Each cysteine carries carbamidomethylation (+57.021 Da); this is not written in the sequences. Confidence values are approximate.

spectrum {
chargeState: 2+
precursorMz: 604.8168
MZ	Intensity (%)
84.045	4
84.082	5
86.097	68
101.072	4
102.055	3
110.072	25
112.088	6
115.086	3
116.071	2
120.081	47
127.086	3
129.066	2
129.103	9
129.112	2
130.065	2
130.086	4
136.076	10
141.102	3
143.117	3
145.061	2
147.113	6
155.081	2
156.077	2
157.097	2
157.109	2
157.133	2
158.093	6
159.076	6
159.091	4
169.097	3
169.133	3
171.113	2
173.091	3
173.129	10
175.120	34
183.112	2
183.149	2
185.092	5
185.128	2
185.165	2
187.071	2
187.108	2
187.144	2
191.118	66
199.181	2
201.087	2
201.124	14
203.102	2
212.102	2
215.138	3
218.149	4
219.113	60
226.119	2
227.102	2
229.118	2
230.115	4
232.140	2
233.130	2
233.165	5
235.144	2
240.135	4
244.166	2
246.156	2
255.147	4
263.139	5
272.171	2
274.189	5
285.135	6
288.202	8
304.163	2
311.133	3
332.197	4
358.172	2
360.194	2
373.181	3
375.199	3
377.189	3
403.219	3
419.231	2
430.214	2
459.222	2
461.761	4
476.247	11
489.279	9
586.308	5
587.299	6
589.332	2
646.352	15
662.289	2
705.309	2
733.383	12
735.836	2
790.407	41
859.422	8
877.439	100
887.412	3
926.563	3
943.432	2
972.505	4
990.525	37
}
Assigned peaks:
y1 +R	175.120
y2 +E	304.163
y3 +A	375.199
y5 +LT	589.332
y6 +G	646.352
y8 +GS	790.407
y9 +S	877.439
y10 +L	990.525
b2 +AF	219.113
b3 +L	332.197
b4 +S	419.231
b5 +G	476.247
b8 +SGL	733.383
y1-H2O	157.109
y1-NH3	158.093
y3-NH3	358.172
y4-NH3	459.222
y9-H2O	859.422
y9-H2O++	430.214
y10-H2O	972.505
a2	191.118
int(GL-CO)	143.117
int(SG)	145.061
int(TA-H2O)	155.081
int(GL)	171.113
int(TA)	173.091
int(LS-CO)	173.129
int(LS-H2O)	183.112
int(LT-CO)	187.144
int(AE)	201.087
int(LS)	201.124
int(LT)	215.138
imm E-H2O	84.045
imm L/I	86.097
imm E	102.055
imm R-NH3	112.088
imm F	120.081
imm R	129.112
Proposed peptide: AFLSGSGLTAER
ID confidence: very strong
Mods: none | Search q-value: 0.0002 | Protein match: HTH-type transcriptional repressor GlcR (glcR, A0ABY3YZD9) | Protein positions: 157-168 | Residues the ladder does not order: A1-F2

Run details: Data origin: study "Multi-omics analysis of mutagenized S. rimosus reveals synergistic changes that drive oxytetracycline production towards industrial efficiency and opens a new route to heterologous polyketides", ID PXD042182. The analysed material came from Streptomyces rimosus subsp. rimosus. The proteins were cleaved with trypsin. Run on Q Exactive HF. Fragments with a clear isotope pattern were recalculated as singly charged ions.